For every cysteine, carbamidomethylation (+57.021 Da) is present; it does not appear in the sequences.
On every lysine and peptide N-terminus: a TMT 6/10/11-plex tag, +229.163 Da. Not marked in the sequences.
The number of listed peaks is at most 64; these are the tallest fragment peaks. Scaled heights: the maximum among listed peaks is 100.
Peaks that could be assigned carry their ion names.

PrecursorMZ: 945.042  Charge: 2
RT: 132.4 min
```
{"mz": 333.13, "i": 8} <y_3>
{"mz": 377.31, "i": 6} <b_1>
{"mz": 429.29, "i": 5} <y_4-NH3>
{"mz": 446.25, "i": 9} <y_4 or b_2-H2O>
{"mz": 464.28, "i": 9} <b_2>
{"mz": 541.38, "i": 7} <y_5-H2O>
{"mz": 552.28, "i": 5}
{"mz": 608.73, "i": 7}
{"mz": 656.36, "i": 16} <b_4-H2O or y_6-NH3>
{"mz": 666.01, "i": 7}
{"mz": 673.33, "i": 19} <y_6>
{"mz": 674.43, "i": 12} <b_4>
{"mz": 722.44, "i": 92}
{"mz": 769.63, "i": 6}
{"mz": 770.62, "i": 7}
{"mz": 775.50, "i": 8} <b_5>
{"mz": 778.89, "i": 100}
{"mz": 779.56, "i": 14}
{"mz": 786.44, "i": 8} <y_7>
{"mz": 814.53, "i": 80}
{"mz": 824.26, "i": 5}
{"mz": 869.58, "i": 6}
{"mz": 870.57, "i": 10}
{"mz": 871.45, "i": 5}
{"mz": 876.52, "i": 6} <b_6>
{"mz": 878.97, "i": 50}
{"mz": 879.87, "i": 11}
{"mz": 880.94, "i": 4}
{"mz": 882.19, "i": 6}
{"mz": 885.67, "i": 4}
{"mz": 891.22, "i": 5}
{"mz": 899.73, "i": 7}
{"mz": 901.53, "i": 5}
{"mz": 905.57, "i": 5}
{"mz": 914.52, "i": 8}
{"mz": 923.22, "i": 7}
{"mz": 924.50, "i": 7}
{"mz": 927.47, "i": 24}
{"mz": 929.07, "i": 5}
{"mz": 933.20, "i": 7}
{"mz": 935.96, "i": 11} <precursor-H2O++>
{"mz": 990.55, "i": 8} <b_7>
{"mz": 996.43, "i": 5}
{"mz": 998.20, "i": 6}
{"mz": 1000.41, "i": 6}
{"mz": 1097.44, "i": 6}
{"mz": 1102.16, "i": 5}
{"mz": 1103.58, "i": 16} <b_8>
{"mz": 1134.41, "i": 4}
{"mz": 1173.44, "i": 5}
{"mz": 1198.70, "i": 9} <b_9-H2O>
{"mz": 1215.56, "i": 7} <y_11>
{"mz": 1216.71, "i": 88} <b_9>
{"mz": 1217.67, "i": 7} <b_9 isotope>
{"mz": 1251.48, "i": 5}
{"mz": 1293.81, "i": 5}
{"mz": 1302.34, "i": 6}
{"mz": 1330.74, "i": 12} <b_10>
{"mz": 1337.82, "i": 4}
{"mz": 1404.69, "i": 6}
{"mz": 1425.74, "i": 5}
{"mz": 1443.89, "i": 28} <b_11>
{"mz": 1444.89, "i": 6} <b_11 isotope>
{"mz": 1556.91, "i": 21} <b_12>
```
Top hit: FSPLTTNLINLLAEN
Confidence: secure
PTMs: only the fixed ones
Elemental formula: C83[13C]4H142N19[15N]O26
Calculated monoisotopic mass: 1888.0509 Da
Explained intensity: 36%
Bond coverage: 11 of 14
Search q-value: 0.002
Neutral mass: 1888.069 Da
Peptide ends: one end was not made by the enzyme
Order not shown by the fragments: P3-L4, A13-N15

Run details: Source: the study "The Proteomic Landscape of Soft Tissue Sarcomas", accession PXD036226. Sample from Homo sapiens. Peptides were produced with trypsin as the protease. Spectra were acquired by CID fragmentation; the instrument was Orbitrap Fusion Lumos. The fragment scans are low resolution (about ±0.5 m/z).